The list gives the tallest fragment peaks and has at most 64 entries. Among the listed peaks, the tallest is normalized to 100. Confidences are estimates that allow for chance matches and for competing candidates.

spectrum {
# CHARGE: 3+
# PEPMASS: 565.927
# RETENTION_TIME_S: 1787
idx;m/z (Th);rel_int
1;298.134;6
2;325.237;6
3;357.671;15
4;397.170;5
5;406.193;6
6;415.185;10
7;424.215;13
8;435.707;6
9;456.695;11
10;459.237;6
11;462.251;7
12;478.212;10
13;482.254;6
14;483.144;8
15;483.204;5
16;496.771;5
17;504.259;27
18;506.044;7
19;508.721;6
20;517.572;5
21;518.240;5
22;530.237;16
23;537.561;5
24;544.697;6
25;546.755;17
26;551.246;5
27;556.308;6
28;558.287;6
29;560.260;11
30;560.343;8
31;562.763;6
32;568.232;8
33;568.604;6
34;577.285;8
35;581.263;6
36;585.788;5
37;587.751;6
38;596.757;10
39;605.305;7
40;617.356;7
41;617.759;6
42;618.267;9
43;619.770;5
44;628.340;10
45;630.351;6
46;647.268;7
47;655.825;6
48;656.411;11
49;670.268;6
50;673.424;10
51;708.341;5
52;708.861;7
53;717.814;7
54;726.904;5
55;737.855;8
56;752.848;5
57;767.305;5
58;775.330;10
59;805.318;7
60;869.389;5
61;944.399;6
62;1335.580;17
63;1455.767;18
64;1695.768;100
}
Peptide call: GFAFVT[-18.0106]FDDHDTVDK
Posterior probability: 65%
Other contenders: GFAFVTFD[-18.0106]DHDTVDK (prob. 10%); something unlisted (prob. 25%)
Positional isomers that this scan does not fully resolve.
Peak assignments, taking the likeliest candidate:
357.671  y6²⁺
415.185  y7²⁺
462.251  y4
483.144  DDHD internal
504.259  b5-H2O
551.246  b10-H2O²⁺
560.260  y5-NH3
577.285  y5
587.751  y10²⁺
605.305  b6
617.759  b11²⁺
717.814  b13²⁺
775.330  b14²⁺
944.399  y8

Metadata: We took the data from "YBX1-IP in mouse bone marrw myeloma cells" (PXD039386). The specimen is from Mus musculus. Cell lysis, YBX1 immunoprecipitation, SDS-PAGE, in-gel reduction (DTT), alkylation (iodoacetamide) and trypsin digestion, peptide extraction with acetonitrile/formic acid; LC-MS/MS on Q Exactive HF. Conditions of this sample: material: bone marrow myeloma cells; treatment: immunoprecipitation with anti-YBX1 antibody; extract: YBX1 immunoprecipitate, in-gel trypsin digest. Digestion was done with trypsin. Spectra from Q Exactive HF, fragmentation method CID.